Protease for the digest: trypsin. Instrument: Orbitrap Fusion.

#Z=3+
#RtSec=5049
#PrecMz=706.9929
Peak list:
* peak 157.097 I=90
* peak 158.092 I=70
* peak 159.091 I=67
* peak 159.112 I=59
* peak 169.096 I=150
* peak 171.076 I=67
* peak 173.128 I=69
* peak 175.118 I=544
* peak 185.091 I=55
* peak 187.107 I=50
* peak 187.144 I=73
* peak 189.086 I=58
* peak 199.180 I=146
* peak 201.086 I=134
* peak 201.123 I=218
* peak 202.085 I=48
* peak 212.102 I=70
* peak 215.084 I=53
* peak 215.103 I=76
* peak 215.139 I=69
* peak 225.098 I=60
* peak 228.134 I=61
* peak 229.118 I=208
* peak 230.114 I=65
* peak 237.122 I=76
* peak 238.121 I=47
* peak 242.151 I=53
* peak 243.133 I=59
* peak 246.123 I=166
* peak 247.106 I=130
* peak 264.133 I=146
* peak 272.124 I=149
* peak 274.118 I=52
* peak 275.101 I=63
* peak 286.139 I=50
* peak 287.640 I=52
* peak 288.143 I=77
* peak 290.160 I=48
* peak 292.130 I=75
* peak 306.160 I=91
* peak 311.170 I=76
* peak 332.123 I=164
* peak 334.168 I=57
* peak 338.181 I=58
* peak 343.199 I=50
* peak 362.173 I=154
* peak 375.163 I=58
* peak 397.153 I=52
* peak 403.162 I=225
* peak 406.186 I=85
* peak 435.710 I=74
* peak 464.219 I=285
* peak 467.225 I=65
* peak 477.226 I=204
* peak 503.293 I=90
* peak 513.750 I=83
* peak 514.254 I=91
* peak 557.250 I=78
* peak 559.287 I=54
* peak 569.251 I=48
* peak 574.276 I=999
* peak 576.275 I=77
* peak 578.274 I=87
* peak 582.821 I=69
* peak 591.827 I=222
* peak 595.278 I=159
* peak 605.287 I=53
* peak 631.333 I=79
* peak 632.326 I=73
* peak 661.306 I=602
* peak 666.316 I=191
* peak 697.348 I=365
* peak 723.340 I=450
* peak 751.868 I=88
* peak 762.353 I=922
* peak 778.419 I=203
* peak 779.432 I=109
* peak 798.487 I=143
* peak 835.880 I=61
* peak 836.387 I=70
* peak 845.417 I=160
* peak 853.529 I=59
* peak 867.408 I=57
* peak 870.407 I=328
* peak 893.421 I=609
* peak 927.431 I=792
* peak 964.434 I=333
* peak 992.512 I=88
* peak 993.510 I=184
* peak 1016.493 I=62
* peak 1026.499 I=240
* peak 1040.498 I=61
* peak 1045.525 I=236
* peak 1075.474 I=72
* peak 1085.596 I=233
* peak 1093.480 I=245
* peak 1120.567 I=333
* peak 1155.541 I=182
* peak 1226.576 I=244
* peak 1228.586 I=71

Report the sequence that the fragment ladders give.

The precursor sits at m/z 706.9929 with charge 3+, so the neutral mass is 2117.957 Da.

Start at 19.018 (water plus a proton) and follow the y series from the C-terminus:
y1 175.118: +156.100 = R
y3 406.186: +231.068 = a mass that would fit A + C(+57.02)
y4 477.226: +71.040 = A
y5 574.276: +97.050 = P
y6 661.306: +87.030 = S
y7 762.353: +101.047 = T
y9 964.434: +202.081 = a mass that would fit A + M, or T + T
y10 1093.480: +129.046 = E
What remains between the final y ion and the whole peptide (MH+)? 1025.48 = unidentified residues

b series, read from the N-terminus, starting from a proton (1.007):
b2 225.098: +224.091 = a mass that would fit H + S
b3 338.181: +113.083 = L/I
b4 467.225: +129.044 = E
b5 595.278: +128.053 = Q
b6 666.316: +71.038 = A
b7 723.340: +57.024 = G
b8 870.407: +147.067 = F
b9 927.431: +57.024 = G
b10 1026.499: +99.068 = V
b11 1155.541: +129.042 = E
b12 1226.576: +71.035 = A

b 1226.576 plus y 762.353 differs from the neutral mass plus two protons by 131.04 = M

What the steps support is [gap 224.091]LEQAGFGVEAMTSPA[gap 231.068]R; they leave the rest open. Each L may be isoleucine.

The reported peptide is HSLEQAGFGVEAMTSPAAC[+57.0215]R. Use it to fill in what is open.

224.091 = HS (calculated 224.091)
231.068 = AC[+57.0215] (calculated 231.068)
Whole peptide: calculated 2117.962 Da, measured 2117.957.

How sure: very strong
Peak assignments: 157.097 -> int. GV | 158.092 -> y1-NH3 | 169.096 -> int. PA | 171.076 -> int. TS-H2O | 173.128 -> int. SL-CO | 175.118 -> y1 | 185.091 -> int. SP | 189.086 -> int. TS | 201.086 -> int. EA | 201.123 -> int. SL | 215.139 -> int. LE-CO | 225.098 -> b2 | 229.118 -> int. VE | 243.133 -> int. LE | 286.139 -> int. GVE | 287.640 -> y5^2 | 338.181 -> b3 | 362.173 -> b7^2 | 406.186 -> y3 | 435.710 -> b8^2 | 464.219 -> b9^2 | 467.225 -> b4 | 477.226 -> y4 | 513.750 -> b10^2 | 514.254 -> b10^2 13C | 557.250 -> y5-NH3 | 574.276 -> y5 | 578.274 -> b11^2 | 595.278 -> b5 | 661.306 -> y6 | 666.316 -> b6 | 723.340 -> b7 | 762.353 -> y7 | 870.407 -> b8 | 927.431 -> b9 | 964.434 -> y9 | 1026.499 -> b10 | 1075.474 -> y10-H2O | 1093.480 -> y10 | 1155.541 -> b11 | 1226.576 -> b12